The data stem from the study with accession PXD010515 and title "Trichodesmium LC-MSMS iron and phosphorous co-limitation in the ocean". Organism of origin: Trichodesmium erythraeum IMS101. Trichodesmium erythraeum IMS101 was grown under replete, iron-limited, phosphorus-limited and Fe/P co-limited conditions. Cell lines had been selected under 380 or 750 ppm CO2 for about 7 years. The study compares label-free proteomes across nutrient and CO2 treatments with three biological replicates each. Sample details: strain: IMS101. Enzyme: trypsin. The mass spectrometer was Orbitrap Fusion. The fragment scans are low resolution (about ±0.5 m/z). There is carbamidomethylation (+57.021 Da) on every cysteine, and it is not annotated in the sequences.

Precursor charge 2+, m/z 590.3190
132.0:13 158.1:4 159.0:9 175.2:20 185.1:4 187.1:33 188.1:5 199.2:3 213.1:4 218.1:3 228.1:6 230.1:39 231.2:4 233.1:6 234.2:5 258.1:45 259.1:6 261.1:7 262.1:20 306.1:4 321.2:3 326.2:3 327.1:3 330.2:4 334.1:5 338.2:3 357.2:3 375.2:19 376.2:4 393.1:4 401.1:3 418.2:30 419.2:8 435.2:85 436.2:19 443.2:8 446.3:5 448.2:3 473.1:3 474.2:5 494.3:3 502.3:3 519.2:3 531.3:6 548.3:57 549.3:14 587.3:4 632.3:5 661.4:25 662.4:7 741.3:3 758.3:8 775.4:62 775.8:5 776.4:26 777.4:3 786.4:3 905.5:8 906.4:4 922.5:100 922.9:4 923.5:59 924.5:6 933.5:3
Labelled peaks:
* 158.1 = y(1)-NH3
* 159.0 = imm W
* 175.2 = y(1)
* 230.1 = a(2)
* 258.1 = b(2)
* 321.2 = y(2)-NH3
* 338.2 = y(2)
* 418.2 = y(3)-NH3
* 419.2 = y(3)-NH3 iso1
* 435.2 = y(3)
* 436.2 = y(3) iso1
* 502.3 = b(4)-NH3
* 519.2 = b(4)
* 531.3 = y(4)-NH3
* 548.3 = y(4)
* 549.3 = y(4) iso1
* 632.3 = b(5)
* 661.4 = y(5)
* 662.4 = y(5) iso1
* 758.3 = y(6)-NH3
* 775.4 = y(6)
* 905.5 = y(7)-NH3
* 906.4 = y(7)-NH3 iso1
* 922.5 = y(7)
Peptide call: AWFNLIPYR (0.99)
Mods: none; Molecular formula: C59H82N14O12; Monoisotopic mass: 1178.6237 Da; Precursor mass error: -0.2 ppm; Intensity explained: 64%; Backbone bonds with an ion: 7 of 8; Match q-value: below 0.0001; From protein: Light-independent protochlorophyllide reductase subunit B (chlB, Q10Y17); Position in protein: 215-223; Organism: Trichodesmium erythraeum; Neutral mass: 1178.623 Da